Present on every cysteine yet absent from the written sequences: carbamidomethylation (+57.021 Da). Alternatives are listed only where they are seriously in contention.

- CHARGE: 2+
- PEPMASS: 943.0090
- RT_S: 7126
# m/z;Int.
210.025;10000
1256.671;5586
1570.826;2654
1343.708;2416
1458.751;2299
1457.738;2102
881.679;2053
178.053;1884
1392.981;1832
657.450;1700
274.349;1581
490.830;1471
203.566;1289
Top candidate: KWLNSPQGQSWALTLR 0.90
Modified residues: none
Calculated mass: 1884.0006 Da
Precursor error: +1.5 ppm
Explained intensity: 41%
Bond coverage: 4 of 15
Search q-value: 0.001
Observed mass: 1884.003 Da
Peak assignments: y11 = 1256.67 | y12 = 1343.71 | y13 = 1457.74 | y13 13C = 1458.75 | y14 = 1570.83

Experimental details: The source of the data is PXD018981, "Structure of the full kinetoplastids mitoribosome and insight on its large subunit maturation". The study covers Leishmania tarentolae and Trypanosoma cruzi cruzi. Proteins were proteolysed with trypsin. Mass spectrometer used: Q Exactive.